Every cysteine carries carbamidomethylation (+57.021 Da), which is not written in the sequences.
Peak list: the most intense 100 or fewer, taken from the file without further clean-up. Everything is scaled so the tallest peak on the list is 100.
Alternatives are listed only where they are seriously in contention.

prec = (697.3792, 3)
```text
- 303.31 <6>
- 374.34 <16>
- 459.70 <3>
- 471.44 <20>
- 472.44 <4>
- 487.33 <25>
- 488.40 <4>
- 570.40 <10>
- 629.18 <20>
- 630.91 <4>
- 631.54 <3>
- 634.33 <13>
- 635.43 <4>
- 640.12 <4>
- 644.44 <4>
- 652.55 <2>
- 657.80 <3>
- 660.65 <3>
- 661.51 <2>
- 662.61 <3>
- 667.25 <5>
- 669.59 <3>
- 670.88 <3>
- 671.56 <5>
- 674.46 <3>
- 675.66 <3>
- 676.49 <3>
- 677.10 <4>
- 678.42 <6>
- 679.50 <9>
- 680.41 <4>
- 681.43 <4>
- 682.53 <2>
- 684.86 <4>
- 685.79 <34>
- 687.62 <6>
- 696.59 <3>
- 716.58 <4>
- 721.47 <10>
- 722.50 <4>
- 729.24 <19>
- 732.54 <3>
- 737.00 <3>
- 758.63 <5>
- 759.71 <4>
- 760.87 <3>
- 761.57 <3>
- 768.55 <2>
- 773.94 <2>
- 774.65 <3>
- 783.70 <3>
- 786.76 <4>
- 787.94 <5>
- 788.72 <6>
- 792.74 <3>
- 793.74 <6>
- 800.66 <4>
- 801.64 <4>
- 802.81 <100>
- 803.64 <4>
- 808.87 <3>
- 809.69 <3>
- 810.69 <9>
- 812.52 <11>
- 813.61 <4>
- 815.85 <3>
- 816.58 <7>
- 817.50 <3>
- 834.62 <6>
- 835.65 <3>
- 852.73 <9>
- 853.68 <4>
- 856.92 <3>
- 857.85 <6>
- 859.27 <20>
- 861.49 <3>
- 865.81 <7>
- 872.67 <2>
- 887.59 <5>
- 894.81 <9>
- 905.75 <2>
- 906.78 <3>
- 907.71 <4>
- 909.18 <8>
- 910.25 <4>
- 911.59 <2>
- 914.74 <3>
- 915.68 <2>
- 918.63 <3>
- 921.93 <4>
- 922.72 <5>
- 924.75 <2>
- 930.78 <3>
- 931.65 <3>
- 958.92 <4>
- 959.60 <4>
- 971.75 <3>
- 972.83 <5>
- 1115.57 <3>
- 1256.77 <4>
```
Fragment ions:
471.44 y4
570.40 y5
812.52 y7
911.59 y8
1256.77 y11
629.18 y11²⁺
685.79 y12²⁺
729.24 y13²⁺
802.81 y14²⁺
894.81 y16²⁺
303.31 b2
487.33 b4
634.33 b5
721.47 b6
834.62 b7
931.65 b8
810.69 b14²⁺
374.34 y3 or b3
859.27 y15²⁺ or b15²⁺
472.44 y4 13C
488.40 b4 13C
635.43 b5 13C
722.50 b6 13C
813.61 y7 13C
835.65 b7 13C
Plausible peptides:
  [Acetyl]-MEAIFSIPFTVLEVPNLK (99%)
PTMs: acetylation on the N-terminus; Molecular formula: C99H156N20O27S; Calculated monoisotopic mass: 2089.1170 Da; Intensity explained: 55%; Source protein: Oligosaccharyltransferase complex subunit (CGI_10015493, K1QR92); Protein positions: 1-18; Precursor neutral mass: 2089.116 Da

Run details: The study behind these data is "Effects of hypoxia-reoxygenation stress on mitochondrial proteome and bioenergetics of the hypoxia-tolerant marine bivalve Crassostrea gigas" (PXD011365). The sample comes from Magallana gigas. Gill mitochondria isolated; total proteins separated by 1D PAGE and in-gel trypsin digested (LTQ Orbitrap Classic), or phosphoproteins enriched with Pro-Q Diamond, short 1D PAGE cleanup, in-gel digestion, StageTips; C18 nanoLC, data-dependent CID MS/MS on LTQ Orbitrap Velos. Experimental condition: material: gill mitochondria; extract: phosphoprotein-enriched mitochondrial proteins. The protease here was trypsin. Fragmented using CID. The fragment scans are low resolution (about ±0.5 m/z).